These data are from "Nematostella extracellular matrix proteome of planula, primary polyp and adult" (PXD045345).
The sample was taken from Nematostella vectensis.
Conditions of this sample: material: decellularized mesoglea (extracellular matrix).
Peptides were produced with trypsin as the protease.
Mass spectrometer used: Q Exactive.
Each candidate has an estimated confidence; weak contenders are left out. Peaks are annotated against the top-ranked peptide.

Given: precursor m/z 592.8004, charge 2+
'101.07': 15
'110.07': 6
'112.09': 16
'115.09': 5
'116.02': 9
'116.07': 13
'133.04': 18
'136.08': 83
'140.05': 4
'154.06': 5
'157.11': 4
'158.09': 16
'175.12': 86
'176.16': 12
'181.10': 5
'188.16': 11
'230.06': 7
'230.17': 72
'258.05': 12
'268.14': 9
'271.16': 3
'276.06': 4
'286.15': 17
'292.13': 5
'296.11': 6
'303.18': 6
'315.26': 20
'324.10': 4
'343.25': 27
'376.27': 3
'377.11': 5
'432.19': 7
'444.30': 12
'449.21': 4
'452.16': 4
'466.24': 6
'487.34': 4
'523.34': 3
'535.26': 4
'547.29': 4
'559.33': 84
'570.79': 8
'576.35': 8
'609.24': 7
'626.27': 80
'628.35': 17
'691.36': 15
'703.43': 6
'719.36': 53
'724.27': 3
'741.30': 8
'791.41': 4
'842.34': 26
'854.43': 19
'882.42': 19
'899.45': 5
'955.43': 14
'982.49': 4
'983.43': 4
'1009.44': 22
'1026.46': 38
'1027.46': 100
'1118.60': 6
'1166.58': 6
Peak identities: 175.12 y_1 +R, 303.18 y_2 +Q, 466.24 y_3 +Y, 626.27 y_4 +C[+57.0215], 741.30 y_5 +D, 842.34 y_6 +T, 343.25 b_1 +[+229.1629]-L, 444.30 b_2 +T, 559.33 b_3 +D, 719.36 b_4 +C[+57.0215], 882.42 b_5 +Y, 157.11 y_1-H2O, 158.09 y_1-NH3, 286.15 y_2-NH3, 449.21 y_3-NH3, 609.24 y_4-NH3, 724.27 y_5-NH3, 315.26 a_1, 691.36 a_4, 854.43 a_5, 276.06 int DC[+57.0215], 292.13 int YQ, 296.11 int C[+57.0215]Y-CO, 324.10 int C[+57.0215]Y, 377.11 int TDC[+57.0215], 452.16 int C[+57.0215]YQ, 101.07 immonium Q, 112.09 immonium R-NH3, 133.04 immonium C(cam), 136.08 immonium Y, 230.17 intact tag
Top hit: [+229.1629]-LTDC[+57.0215]YQR [99%]
Chemical formula: C47[13C]4H82N13[15N]O16S
Calculated mass: 1183.5858 Da
Share of listed intensity explained: 67%
Bonds covered: 6 of 6
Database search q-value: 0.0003
Order taken from the database: none